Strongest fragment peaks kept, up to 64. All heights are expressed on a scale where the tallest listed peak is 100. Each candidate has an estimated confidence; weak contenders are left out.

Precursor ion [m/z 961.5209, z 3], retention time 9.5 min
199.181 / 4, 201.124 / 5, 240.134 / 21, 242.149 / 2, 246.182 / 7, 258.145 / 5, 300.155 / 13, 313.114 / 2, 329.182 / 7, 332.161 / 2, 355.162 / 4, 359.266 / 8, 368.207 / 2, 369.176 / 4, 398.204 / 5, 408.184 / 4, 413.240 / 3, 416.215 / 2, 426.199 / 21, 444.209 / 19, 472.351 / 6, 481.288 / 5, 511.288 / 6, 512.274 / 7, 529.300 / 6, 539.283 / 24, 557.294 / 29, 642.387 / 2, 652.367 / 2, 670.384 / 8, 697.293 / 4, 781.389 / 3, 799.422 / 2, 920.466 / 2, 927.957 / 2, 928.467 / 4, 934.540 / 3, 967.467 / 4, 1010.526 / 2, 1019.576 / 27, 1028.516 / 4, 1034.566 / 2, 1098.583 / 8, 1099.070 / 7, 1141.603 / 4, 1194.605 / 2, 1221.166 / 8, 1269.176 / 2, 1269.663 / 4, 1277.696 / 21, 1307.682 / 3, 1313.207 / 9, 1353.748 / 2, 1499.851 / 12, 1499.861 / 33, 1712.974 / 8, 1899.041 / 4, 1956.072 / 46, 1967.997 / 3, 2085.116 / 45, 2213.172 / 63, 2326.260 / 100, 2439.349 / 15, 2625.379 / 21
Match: GSIADIIQEGWNVPNRIPYASELLVK
Certainty: very high, 99%
Share of listed intensity explained: 82%
Protein's organism: Helicobacter pylori
Neutral mass: 2881.541 Da
Peaks accounted for:
199.181 / 4 <n/a>, 201.124 / 5 <int(SI)>, 240.134 / 21 <b3-H2O>, 242.149 / 2 <int(IQ)>, 246.182 / 7 <y2>, 258.145 / 5 <b3>, 300.155 / 13 <int(IAD)>, 313.114 / 2 <n/a>, 329.182 / 7 <b4>, 332.161 / 2 <int(PYA)>, 355.162 / 4 <n/a>, 359.266 / 8 <y3>, 368.207 / 2 <int(PNR)>, 369.176 / 4 <n/a>, 398.204 / 5 <n/a>, 408.184 / 4 <n/a>, 413.240 / 3 <int(IADI)>, 416.215 / 2 <a5>, 426.199 / 21 <b5-H2O>, 444.209 / 19 <b5>, 472.351 / 6 <y4>, 481.288 / 5 <int(PNRI)>, 511.288 / 6 <n/a>, 512.274 / 7 <n/a>, 529.300 / 6 <a6>, 539.283 / 24 <b6-H2O>, 557.294 / 29 <b6>, 642.387 / 2 <a7>, 652.367 / 2 <b7-H2O>, 670.384 / 8 <b7>, 697.293 / 4 <n/a>, 781.389 / 3 <n/a>, 799.422 / 2 <n/a>, 920.466 / 2 <n/a>, 927.957 / 2 <n/a>, 928.467 / 4 <n/a>, 934.540 / 3 <n/a>, 967.467 / 4 <b10-NH3>, 1010.526 / 2 <n/a>, 1019.576 / 27 <y9>, 1028.516 / 4 <n/a>, 1034.566 / 2 <n/a>, 1098.583 / 8 <y19-NH3++>, 1099.070 / 7 <n/a>, 1141.603 / 4 <n/a>, 1194.605 / 2 <n/a>, 1221.166 / 8 <n/a>, 1269.176 / 2 <y22-NH3++>, 1269.663 / 4 <n/a>, 1277.696 / 21 <y22++>, 1307.682 / 3 <n/a>, 1313.207 / 9 <y23++>, 1353.748 / 2 <n/a>, 1499.851 / 12 <n/a>, 1499.861 / 33 <y13>, 1712.974 / 8 <y15>, 1899.041 / 4 <y16>, 1956.072 / 46 <y17>, 1967.997 / 3 <n/a>, 2085.116 / 45 <y18>, 2213.172 / 63 <y19>, 2326.260 / 100 <y20>, 2439.349 / 15 <y21>, 2625.379 / 21 <n/a>

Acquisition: Sample conditions: organism: Helicobacter pylori. Proteins were cut into peptides with trypsin.